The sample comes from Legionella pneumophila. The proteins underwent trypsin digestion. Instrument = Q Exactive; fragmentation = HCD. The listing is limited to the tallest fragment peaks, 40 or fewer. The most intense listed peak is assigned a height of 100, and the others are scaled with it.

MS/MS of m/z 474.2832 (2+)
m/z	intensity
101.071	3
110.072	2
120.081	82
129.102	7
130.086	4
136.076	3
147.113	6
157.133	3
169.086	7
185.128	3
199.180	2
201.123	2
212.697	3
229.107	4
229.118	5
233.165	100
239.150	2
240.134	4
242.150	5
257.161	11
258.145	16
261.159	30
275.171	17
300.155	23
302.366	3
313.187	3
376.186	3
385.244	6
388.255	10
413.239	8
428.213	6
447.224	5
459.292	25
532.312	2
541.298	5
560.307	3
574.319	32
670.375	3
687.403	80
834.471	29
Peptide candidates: {"LFLDALQK": 0.99}
Formula: C45H74N10O12
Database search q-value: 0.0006
Taxon: Legionella pneumophila
Order not fixed by the main ion series: none
Peak labels: Q immonium at 101.071, F immonium at 120.081, y(1)-H2O at 129.102, y(1)-NH3 at 130.086, y(1) at 147.113, internal AL-CO at 157.133, internal AL at 185.128, internal LD-CO at 201.123, internal LD at 229.118, a(2) at 233.165, internal LQ at 242.150, y(2)-H2O at 257.161, y(2)-NH3 at 258.145, b(2) at 261.159, y(2) at 275.171, internal LDA at 300.155, internal ALQ at 313.187, internal FLD at 376.186, y(3) at 388.255, internal LDAL at 413.239, internal DALQ at 428.213, internal FLDA at 447.224, y(4) at 459.292, a(5) at 532.312, b(5) at 560.307, y(5) at 574.319, y(6)-NH3 at 670.375, y(6) at 687.403, y(7) at 834.471